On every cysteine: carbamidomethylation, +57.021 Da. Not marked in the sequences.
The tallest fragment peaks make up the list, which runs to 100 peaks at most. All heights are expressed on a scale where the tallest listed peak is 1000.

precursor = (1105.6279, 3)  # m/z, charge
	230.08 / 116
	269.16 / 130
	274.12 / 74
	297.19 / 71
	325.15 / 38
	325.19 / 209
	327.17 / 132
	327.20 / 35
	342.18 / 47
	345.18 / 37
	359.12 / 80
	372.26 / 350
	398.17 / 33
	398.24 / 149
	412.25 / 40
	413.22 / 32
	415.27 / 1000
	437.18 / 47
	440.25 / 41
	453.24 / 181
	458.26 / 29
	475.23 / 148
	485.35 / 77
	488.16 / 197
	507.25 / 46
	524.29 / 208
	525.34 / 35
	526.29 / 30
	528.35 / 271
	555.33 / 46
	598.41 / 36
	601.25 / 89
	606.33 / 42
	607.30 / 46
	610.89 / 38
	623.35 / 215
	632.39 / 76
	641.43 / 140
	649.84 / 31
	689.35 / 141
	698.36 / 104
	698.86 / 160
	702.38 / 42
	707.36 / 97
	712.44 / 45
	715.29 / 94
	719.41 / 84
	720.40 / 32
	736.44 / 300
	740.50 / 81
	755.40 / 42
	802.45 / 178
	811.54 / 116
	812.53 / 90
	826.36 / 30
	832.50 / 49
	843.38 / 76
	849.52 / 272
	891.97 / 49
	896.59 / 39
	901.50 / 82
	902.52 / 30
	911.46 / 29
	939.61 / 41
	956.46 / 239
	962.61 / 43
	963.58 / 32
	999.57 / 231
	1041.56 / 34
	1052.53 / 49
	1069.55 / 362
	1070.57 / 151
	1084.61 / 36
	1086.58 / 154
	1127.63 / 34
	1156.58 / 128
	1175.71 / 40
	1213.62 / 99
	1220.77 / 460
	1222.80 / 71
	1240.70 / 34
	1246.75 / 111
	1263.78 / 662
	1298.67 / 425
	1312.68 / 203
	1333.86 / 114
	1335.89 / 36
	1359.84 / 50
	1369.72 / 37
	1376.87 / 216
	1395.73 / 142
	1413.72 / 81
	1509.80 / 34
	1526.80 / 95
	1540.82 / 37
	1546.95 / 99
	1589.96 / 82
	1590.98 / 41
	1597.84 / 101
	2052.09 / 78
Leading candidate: NDEELNKLLSGVTIAQGGVLPNIQAVLLPK(+43.01)K (prob. 0.90)
Modifications: carbamylation on K30 | Calculated mass: 3313.8609 Da | Cleavages seen: 24 of 30 | Order not fixed by the main ion series: N1-D2, G18-V19, P21-I23, P29-K31
Peaks accounted for: y3 (415.27), y11 (1263.78), b9 (1069.55), y4 (528.35), b8 (956.46), y12 (1376.87), PNIQAV internal (623.35), LPN internal (325.19), b12 (1312.68), b4 (488.16), PNIQ internal (453.24), b13-NH3++ (698.86), y3-NH3 (398.24), b13-H2O (1395.73), y5 (641.43), PK(+43.01) internal (269.16), b10 (1156.58), y7 (811.54), b2 (230.08), y11-NH3 (1246.75), b13-H2O++ (698.36), b15 (1597.84), b11 (1213.62), b13++ (707.36), b14 (1526.80), b6 (715.29), b5 (601.25), y15 (1589.96), b13 (1413.72), y6 (740.50), b3 (359.12), b20 (2052.09), y11++ (632.39), b7 (843.38), y12-NH3 (1359.84), b17++ (891.97), b9-NH3 (1052.53), QGGV internal (342.18), b11++ (607.30), b14-NH3++ (755.40), y8 (939.61), IQAV internal (412.25), SGVT internal (345.18), GGVL internal (327.20), b14-NH3 (1509.80), b7-NH3 (826.36), b18-H2O++ (911.46)

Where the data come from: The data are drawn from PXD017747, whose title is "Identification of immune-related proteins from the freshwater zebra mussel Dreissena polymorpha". Sample species: Dreissena polymorpha. Proteolysis was carried out with trypsin. Instrument | Q Exactive HF.